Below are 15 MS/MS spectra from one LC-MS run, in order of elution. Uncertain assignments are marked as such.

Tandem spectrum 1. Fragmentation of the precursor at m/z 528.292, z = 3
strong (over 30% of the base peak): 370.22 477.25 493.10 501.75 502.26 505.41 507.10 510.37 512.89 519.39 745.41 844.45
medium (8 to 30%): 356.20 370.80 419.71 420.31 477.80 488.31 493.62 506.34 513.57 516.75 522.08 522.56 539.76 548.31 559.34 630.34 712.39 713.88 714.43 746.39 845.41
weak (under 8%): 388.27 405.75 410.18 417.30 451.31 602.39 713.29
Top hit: (tmtpro)-TVPHVDAAANAGR, probability 0.99
PTMs: a TMTpro tag on the N-terminus | Cleavages seen: 8 of 12 | Species: Streptomyces formicae
What each peak is:
mz,ion
370.22,b4 2+
417.30,y4
419.71,b5 2+
477.25,b6 2+ or a2
488.31,y5
505.41,b2
506.34,b2 iso1
512.89,b7 2+
522.56,parent-H2O 3+
548.31,b8 2+
559.34,y6
602.39,b3
630.34,y7
745.41,y8
746.39,y8 iso1
844.45,y9
845.41,y9 iso1

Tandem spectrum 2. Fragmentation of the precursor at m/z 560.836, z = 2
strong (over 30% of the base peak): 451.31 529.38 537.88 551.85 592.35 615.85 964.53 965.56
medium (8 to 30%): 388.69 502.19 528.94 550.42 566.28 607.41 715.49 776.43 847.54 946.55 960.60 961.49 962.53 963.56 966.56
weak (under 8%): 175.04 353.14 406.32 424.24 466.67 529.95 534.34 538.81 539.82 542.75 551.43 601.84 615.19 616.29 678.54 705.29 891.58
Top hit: (tmtpro)-TADLAAVR, probability 0.99
PTMs: a TMTpro tag on the N-terminus | Cleavages seen: 6 of 7 | Species: Streptomyces formicae
What each peak is:
mz,ion
175.04,y1
406.32,b1
529.38,y5
551.85,parent-H2O 2+
592.35,b3
705.29,b4
715.49,y7
776.43,b5
847.54,b6
946.55,b7

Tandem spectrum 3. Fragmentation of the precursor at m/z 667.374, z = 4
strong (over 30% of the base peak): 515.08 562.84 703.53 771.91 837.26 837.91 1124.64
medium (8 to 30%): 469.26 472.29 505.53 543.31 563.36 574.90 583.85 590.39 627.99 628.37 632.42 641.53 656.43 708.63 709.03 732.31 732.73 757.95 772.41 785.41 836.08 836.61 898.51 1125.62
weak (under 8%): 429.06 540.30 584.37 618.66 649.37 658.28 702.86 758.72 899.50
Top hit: (tmtpro)-K(tmtpro)AEAASPAAHPELELAPAER, probability 0.99
PTMs: a TMTpro tag on the N-terminus and a TMTpro tag on K1 | Cleavages seen: 10 of 19 | Species: Streptomyces formicae
What each peak is:
mz,ion
472.29,y4
515.08,b10 3+
540.30,b5 2+
543.31,y5
562.84,y10 2+
583.85,b6 2+
590.39,b12 3+
628.37,b13 3+
632.42,b7 2+
656.43,y6
703.53,b9 2+
709.03,b15 3+
732.73,b16 3+
771.91,b10 2+
785.41,y7
898.51,y8
899.50,y8 iso1
1124.64,y10
1125.62,y10 iso1

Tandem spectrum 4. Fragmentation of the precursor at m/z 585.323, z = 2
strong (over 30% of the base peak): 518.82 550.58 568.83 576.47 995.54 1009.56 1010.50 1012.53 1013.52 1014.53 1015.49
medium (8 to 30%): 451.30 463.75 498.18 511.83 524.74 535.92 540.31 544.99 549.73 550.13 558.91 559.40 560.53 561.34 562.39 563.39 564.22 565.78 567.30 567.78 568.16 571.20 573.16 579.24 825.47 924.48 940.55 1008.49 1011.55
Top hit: (tmtpro)-GWGYGVAR, probability 0.90
PTMs: a TMTpro tag on the N-terminus | Cleavages seen: 3 of 7 | Species: Streptomyces formicae
What each peak is:
mz,ion
576.47,parent-H2O 2+
825.47,b5
924.48,b6
995.54,b7

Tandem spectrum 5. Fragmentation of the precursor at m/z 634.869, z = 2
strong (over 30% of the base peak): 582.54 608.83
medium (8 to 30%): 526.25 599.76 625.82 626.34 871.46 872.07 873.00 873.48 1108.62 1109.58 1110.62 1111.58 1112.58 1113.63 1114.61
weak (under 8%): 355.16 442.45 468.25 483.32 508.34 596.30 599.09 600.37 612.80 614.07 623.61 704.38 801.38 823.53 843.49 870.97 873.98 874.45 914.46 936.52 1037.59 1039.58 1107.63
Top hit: (tmtpro)-YQLNITGR, probability 0.90
PTMs: a TMTpro tag on the N-terminus | Cleavages seen: 5 of 7 | Species: Streptomyces formicae
What each peak is:
mz,ion
468.25,b1
596.30,b2
625.82,parent-H2O 2+
801.38,y7
823.53,b4
936.52,b5
1037.59,b6

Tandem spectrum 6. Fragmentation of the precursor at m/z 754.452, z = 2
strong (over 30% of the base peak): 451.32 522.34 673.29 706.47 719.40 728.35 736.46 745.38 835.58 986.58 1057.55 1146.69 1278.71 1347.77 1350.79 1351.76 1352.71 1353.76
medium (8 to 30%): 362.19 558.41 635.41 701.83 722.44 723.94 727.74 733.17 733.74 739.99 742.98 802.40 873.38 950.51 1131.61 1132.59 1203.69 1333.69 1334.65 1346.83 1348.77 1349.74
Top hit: (tmtpro)-GPVDEALAK(tmtpro), probability 0.99
PTMs: a TMTpro tag on the N-terminus and a TMTpro tag on K9 | Cleavages seen: 7 of 8 | Species: Streptomyces formicae
What each peak is:
mz,ion
362.19,b1
451.32,y1
522.34,y2
558.41,b3
635.41,y3
673.29,b4
706.47,y4
745.38,parent-H2O 2+
802.40,b5
835.58,y5
873.38,b6
950.51,y6
986.58,b7
1057.55,b8
1146.69,y8

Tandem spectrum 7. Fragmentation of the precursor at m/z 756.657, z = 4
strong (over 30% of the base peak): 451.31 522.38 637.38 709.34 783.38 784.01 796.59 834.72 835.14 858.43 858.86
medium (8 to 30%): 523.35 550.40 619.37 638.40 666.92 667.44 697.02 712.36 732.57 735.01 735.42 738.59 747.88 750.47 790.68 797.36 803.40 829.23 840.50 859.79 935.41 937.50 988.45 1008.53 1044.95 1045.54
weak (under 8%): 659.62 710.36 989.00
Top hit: (tmtpro)-HADVLPEGHYAAPPTDLNALDAK(tmtpro), probability 0.99
PTMs: a TMTpro tag on the N-terminus and a TMTpro tag on K23 | Cleavages seen: 11 of 22 | Species: Streptomyces formicae
What each peak is:
mz,ion
451.31,y1
522.38,y2
523.35,y2 iso1
619.37,y3-H2O
637.38,y3
638.40,y3 iso1
659.62,b16 3+
712.36,b10 2+
747.88,b11 2+
750.47,y4
783.38,b12 2+
796.59,b20 3+
835.14,b21 3+
840.50,b5
858.43,b22 3+
935.41,y6
937.50,b6
988.45,b16 2+
1044.95,b17 2+

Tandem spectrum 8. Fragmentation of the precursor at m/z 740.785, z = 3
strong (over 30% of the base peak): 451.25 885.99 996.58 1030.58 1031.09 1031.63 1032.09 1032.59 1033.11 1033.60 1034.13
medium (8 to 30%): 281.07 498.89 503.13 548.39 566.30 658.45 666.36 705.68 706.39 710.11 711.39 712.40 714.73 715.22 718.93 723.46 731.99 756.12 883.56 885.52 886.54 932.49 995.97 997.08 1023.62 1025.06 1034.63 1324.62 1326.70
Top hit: (tmtpro)-NYELESALLK(tmtpro)K(tmtpro), probability 0.90
PTMs: a TMTpro tag on the N-terminus, a TMTpro tag on K10 and a TMTpro tag on K11 | Cleavages seen: 4 of 10 | Species: Streptomyces formicae
What each peak is:
mz,ion
451.25,y1
498.89,y3 2+
711.39,b3
712.40,b3 iso1
883.56,y2
885.99,b10 2+
996.58,y3

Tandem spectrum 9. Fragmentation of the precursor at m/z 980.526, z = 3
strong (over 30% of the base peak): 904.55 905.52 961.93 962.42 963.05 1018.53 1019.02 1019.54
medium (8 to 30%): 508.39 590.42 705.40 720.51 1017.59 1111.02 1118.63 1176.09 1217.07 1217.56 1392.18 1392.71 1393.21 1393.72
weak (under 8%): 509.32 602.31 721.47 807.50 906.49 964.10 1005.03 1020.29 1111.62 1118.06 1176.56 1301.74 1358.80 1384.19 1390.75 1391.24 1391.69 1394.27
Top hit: (tmtpro)-GLDDRIEVVSGSFQDIPSPDGK(tmtpro), probability 0.90
PTMs: a TMTpro tag on the N-terminus and a TMTpro tag on K22 | Cleavages seen: 8 of 21 | Species: Streptomyces formicae
What each peak is:
mz,ion
508.39,y2
590.42,b3
705.40,b4
720.51,y4
721.47,y4 iso1
807.50,y5
904.55,y6
905.52,y6 iso1
962.42,b15 2+
1017.59,y7
1019.02,b16 2+
1111.02,b18 2+
1118.06,y18 2+
1176.09,y19 2+
1217.07,b20 2+
1301.74,b9
1390.75,y10-NH3

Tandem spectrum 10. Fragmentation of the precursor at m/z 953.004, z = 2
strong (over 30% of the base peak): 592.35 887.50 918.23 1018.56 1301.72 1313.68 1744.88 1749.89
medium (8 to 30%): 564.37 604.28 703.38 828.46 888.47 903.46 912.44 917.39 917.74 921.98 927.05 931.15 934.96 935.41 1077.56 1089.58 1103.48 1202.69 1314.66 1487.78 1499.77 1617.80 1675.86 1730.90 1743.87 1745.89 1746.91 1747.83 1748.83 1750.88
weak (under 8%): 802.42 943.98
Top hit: (tmtpro)-TGEPLTDALVWQDR, probability 0.99
PTMs: a TMTpro tag on the N-terminus | Cleavages seen: 10 of 13 | Species: Streptomyces formicae
What each peak is:
mz,ion
564.37,a3
592.35,b3
604.28,y4
703.38,y5
802.42,b5
887.50,y7
888.47,y7 iso1
903.46,b6
943.98,parent-H2O 2+
1018.56,b7
1089.58,b8
1103.48,y9
1202.69,b9
1301.72,b10
1313.68,y11
1314.66,y11 iso1
1487.78,b11
1499.77,y13
1730.90,b13

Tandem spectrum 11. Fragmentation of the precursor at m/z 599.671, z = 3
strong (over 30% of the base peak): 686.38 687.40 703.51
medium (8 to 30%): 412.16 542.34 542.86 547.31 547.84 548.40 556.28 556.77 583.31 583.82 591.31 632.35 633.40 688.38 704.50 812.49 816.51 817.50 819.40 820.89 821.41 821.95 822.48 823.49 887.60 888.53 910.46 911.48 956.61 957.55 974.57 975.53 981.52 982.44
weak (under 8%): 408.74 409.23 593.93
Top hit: (tmtpro)-VLDALASHPEVWR, probability 0.99
PTMs: a TMTpro tag on the N-terminus | Cleavages seen: 6 of 12 | Species: Streptomyces formicae
What each peak is:
mz,ion
409.23,b5 2+
412.16,y6 2+
556.28,b8 2+
583.31,y10 2+
593.93,parent-H2O 3+
686.38,y5
703.51,b4
704.50,b4 iso1
816.51,b5
817.50,b5 iso1
823.49,y6
887.60,b6
910.46,y7
956.61,b7-H2O
974.57,b7
975.53,b7 iso1
981.52,y8

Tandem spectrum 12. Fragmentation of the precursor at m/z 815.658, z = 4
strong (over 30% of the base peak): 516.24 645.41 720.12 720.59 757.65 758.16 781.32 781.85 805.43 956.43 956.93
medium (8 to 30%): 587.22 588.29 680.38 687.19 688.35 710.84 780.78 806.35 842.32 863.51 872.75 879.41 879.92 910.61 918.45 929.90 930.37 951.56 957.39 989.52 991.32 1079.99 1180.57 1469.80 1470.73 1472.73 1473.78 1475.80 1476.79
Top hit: (tmtpro)-NAGEVAEEAYFHHELGVLALC(cam)GGQLDR, probability 0.90
PTMs: a TMTpro tag on the N-terminus and carbamidomethylation on C21 | Cleavages seen: 6 of 26 | Species: Streptomyces formicae
What each peak is:
mz,ion
645.41,y6
720.12,b17 3+
758.16,b18 3+
781.85,b19 3+
805.43,y7
806.35,y7 iso1
872.75,b21 3+
910.61,b23 3+
918.45,y8
989.52,y9
1079.99,b17 2+

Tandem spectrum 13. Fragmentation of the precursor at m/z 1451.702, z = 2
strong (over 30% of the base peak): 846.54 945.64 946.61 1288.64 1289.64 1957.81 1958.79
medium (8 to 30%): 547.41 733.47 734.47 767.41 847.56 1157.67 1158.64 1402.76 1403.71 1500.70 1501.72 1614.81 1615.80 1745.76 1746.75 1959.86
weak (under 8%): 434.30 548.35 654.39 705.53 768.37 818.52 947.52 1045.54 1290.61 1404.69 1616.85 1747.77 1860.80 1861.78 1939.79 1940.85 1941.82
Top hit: (tmtpro)-EIWIVPDMNPDGGEYDIATGSYR, probability 0.99
PTMs: a TMTpro tag on the N-terminus | Cleavages seen: 13 of 22 | Species: Streptomyces formicae
What each peak is:
mz,ion
434.30,b1
547.41,b2
548.35,b2 iso1
654.39,y6
705.53,a3
733.47,b3
734.47,b3 iso1
767.41,y7
768.37,y7 iso1
818.52,a4
846.54,b4
847.56,b4 iso1
945.64,b5
946.61,b5 iso1
1045.54,y9
1157.67,b7
1158.64,b7 iso1
1288.64,y12
1289.64,y12 iso1
1402.76,b9
1403.71,y13
1404.69,y13 iso1
1500.70,y14
1614.81,b11 or y15
1745.76,y16
1860.80,y17
1939.79,y18-H2O
1940.85,y18-NH3
1941.82,y18-NH3 iso1
1957.81,y18

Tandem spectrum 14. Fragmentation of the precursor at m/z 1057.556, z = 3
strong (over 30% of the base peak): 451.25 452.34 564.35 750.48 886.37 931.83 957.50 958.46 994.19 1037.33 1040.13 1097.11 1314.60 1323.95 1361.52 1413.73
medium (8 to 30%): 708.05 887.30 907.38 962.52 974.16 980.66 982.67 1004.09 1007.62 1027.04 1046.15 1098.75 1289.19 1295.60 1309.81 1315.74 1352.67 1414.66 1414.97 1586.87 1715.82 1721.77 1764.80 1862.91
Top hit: (tmtpro)-DFTFAAPLFVTAEFTNNETGEIK(tmtpro), probability 0.90
PTMs: a TMTpro tag on the N-terminus and a TMTpro tag on K23 | Cleavages seen: 9 of 22 | Species: Streptomyces formicae
What each peak is:
mz,ion
451.25,y1
564.35,y2
750.48,y4
886.37,b5
887.30,b5 iso1
931.83,b14 2+
957.50,b6
958.46,b6 iso1
962.52,y6-H2O
980.66,y6
1098.75,y17-H2O 2+
1295.60,b21-H2O 2+ or b21-NH3 2+
1309.81,y9
1314.60,b9
1315.74,b9 iso1
1413.73,b10
1414.66,b10 iso1

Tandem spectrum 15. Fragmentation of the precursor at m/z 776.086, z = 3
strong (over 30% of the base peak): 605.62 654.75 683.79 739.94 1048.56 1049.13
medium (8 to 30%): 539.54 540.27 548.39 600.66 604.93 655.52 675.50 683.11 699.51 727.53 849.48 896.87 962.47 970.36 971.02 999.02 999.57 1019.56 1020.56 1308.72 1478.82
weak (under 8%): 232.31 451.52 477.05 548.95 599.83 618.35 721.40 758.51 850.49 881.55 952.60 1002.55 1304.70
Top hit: (tmtpro)-AVGQGYASGLVGIAQDFGVNV, probability 0.60; alternatively something else, probability 0.40
What each peak is:
mz,ion
232.31,y2
548.39,b9 2+
604.93,b10 2+
654.75,b11 2+
683.11,b12 2+
699.51,b5-H2O
849.48,y8
850.49,y8 iso1
896.87,b16 2+
962.47,y9
970.36,b17 2+
999.02,b18 2+
1002.55,y10-NH3
1019.56,y10
1048.56,b19 2+

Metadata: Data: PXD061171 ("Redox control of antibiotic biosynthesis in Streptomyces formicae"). Source organism: Streptomyces formicae. Recorded for this sample: material: whole-cell biomass; medium: SFM agar; time: 5 days growth. Enzyme: trypsin. Instrument used: Orbitrap Eclipse. Fragmentation used: CID. Fragment m/z values are accurate only to about 0.5.